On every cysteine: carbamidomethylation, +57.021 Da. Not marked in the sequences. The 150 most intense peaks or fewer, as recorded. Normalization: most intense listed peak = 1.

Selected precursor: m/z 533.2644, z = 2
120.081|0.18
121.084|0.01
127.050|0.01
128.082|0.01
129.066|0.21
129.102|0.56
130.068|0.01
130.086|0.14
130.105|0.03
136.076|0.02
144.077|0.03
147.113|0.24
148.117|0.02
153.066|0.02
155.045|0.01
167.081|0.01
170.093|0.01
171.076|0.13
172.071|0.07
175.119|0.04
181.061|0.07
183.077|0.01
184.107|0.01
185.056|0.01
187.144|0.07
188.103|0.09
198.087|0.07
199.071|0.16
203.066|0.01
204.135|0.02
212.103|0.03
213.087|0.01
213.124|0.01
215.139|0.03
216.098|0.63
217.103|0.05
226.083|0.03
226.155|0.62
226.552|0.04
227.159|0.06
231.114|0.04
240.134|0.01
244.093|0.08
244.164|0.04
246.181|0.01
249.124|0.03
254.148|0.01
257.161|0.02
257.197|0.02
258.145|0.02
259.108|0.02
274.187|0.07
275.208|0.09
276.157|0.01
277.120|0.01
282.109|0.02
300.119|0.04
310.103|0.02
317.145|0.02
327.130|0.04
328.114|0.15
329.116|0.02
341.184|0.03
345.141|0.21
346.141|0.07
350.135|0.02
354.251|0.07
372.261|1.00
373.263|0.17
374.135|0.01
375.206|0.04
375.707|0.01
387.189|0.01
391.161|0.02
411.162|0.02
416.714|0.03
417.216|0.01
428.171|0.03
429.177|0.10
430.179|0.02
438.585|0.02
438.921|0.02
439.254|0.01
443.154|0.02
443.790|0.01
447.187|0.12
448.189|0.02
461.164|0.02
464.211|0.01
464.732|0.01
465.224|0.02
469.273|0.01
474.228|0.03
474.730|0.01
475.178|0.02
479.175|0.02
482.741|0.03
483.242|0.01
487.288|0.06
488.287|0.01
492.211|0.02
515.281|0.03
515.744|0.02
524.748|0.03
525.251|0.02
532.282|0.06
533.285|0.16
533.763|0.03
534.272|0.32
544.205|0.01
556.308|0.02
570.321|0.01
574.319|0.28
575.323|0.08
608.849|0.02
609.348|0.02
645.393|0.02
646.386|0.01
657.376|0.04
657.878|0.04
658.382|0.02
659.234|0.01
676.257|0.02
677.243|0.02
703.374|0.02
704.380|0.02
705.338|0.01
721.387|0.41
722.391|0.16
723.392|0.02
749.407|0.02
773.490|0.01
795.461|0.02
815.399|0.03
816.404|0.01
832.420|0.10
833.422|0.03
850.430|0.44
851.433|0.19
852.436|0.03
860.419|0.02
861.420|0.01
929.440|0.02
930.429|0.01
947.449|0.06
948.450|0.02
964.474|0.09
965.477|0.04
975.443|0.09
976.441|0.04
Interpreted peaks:
ion	m/z
y1 +K	147.113
y2 +K	275.208
y3 +P	372.261
y4 +D	487.288
y5 +S	574.319
y6 +F	721.387
y7 +E	850.430
y8 +N	964.474
y8²⁺	482.741
b2 +TN	216.098
b3 +E	345.141
b4 +F	492.211
y1-H2O	129.102
y1-NH3	130.086
y2-H2O	257.197
y3-H2O	354.251
y4-H2O	469.273
y5-H2O	556.308
y6-H2O	703.374
y7-H2O	832.420
y7-H2O²⁺	416.714
y8-NH3	947.449
y8-NH3²⁺	474.228
b2-H2O	198.087
b2-NH3	199.071
b3-H2O	327.130
b3-NH3	328.114
b4-NH3	475.178
b6-H2O	676.257
b6-NH3	677.243
a2	188.103
a3	317.145
a4	464.211
precursor-NH3²⁺	524.748
int SD-H2O	185.056
int SD	203.066
int DP	213.087
int NE-H2O	226.083
int PK	226.155
int NE	244.093
int EF-CO	249.124
int EF-H2O	259.108
int EF	277.120
int SDP-H2O	282.109
int SDP	300.119
int DPK	341.184
int FSD	350.135
int NEF	391.161
int FSDP	447.187
int EFSD	479.175
immonium F	120.081
immonium F+i	121.084
y1-H2O+i	130.105
y1+i	148.117
b2+i	217.103
int PK+i	227.159
b3-NH3+i	329.116
b3+i	346.141
y3+i	373.263
y7-H2O²⁺+i	417.216
int FSDP+i	448.189
y8-NH3²⁺+i	474.730
y8²⁺+i	483.242
y4+i	488.287
precursor-NH3²⁺+i	525.251
y5+i	575.323
y6-H2O+i	704.380
y6+i	722.391
y6+2i	723.392
y7-H2O+i	833.422
y7+i	851.433
y7+2i	852.436
y8-NH3+i	948.450
y8+i	965.477
Call: TNEFSDPKK, almost certain, 99%
Mods: none; Calculated mass: 1064.5138 Da; Cleavages seen: 8 of 8; From protein: ABC-type transport system, periplasmic component/surface lipoprotein (Ferpe_0004, H9U9H4); Position in protein: 190-198; Peptide ends: one end was not made by the enzyme; Order not fixed by the main ion series: none

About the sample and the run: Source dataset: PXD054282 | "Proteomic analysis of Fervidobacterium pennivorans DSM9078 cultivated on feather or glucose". organism=Fervidobacterium pennivorans DSM 9078. Sample details: strain: DSM 9078; genome: CP003260. Digested with trypsin. Instrument | Orbitrap Exploris 480.